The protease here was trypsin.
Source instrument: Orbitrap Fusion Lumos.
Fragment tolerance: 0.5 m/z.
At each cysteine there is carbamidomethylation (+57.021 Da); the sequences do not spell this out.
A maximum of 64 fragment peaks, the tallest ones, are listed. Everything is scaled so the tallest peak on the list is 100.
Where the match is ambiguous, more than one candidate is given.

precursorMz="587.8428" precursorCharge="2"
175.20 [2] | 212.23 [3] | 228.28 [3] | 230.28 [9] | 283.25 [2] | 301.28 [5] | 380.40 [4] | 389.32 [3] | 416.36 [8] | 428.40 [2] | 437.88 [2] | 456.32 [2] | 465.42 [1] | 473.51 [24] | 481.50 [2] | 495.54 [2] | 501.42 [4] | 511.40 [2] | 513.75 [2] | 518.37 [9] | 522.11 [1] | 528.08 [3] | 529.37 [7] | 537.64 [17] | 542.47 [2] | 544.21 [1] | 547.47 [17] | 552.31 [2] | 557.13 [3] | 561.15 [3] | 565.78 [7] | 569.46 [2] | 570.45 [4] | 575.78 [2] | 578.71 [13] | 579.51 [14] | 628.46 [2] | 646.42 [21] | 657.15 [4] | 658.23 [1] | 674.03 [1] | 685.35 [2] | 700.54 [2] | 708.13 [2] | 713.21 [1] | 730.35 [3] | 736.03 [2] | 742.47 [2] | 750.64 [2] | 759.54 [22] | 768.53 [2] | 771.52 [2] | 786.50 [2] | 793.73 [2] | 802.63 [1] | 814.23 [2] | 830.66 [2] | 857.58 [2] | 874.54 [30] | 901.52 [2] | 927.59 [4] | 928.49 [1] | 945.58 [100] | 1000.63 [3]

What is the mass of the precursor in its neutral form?
By the relation M = (m/z − 1.00728) × 2, M is 1173.671 Da.

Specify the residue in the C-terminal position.
That is arginine (R).

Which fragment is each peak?
m/z 175.20: y1
m/z 212.23: b2-H2O
m/z 230.28: b2
m/z 301.28: b3
m/z 380.40: y6++
m/z 389.32: y3
m/z 416.36: b4
m/z 437.88: y7++
m/z 473.51: y8++
m/z 518.37: y4
m/z 529.37: b5
m/z 537.64: y9++
m/z 578.71: p-H2O++
m/z 646.42: y5
m/z 759.54: y6
m/z 786.50: b7
m/z 857.58: y7-NH3
m/z 874.54: y7
m/z 927.59: y8-H2O
m/z 928.49: y8-H2O 13C
m/z 945.58: y8
m/z 1000.63: b9

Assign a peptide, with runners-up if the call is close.
TKADIKETLR, firm

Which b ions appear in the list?
b2, b3, b4, b5, b7 and b9.